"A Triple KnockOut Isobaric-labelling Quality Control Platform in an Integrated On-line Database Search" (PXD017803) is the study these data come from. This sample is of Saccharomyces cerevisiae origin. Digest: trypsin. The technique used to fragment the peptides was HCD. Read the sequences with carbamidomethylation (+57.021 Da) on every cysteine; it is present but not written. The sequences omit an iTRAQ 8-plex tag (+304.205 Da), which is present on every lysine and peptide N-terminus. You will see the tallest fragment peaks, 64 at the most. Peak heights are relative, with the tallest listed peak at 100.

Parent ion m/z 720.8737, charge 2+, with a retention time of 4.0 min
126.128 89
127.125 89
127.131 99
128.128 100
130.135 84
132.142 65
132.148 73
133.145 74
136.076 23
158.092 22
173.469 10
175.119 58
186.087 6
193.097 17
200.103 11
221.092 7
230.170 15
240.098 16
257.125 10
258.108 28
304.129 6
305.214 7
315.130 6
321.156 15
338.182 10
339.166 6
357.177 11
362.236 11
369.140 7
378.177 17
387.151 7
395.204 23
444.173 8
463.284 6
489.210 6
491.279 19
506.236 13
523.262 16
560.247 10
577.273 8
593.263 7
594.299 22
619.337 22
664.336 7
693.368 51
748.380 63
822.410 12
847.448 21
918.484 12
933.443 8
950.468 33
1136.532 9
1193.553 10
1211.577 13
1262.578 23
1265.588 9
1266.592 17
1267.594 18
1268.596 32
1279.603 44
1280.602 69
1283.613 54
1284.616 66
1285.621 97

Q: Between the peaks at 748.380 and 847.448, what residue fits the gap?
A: Here the gap is 99.068, a match for valine (V) with its residue mass of 99.068.

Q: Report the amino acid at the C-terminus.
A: The residue is arginine (R).

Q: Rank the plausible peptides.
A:
  GEQEVAQGYR: 0.99

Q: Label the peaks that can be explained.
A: 136.076 -> imm. Y | 158.092 -> y1-NH3 | 175.119 -> y1 | 257.125 -> int(AQG) | 305.214 -> whole tag | 321.156 -> y2-NH3 | 338.182 -> y2 | 339.166 -> int(QEV-H2O) | 357.177 -> int(QEV) | 362.236 -> b1 | 369.140 -> int(EQE-H2O) | 378.177 -> y3-NH3 | 387.151 -> int(EQE) | 395.204 -> y3 | 463.284 -> a2 | 491.279 -> b2 | 506.236 -> y4-NH3 | 523.262 -> y4 | 577.273 -> y5-NH3 | 594.299 -> y5 | 619.337 -> b3 | 693.368 -> y6 | 748.380 -> b4 | 822.410 -> y7 | 847.448 -> b5 | 918.484 -> b6 | 933.443 -> y8-NH3 | 950.468 -> y8

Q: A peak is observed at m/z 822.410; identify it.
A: At m/z 822.410: y7, corresponding to the last 7 residues (EVAQGYR), charge 1+.

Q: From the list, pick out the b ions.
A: b1, b2, b3, b4, b5 and b6.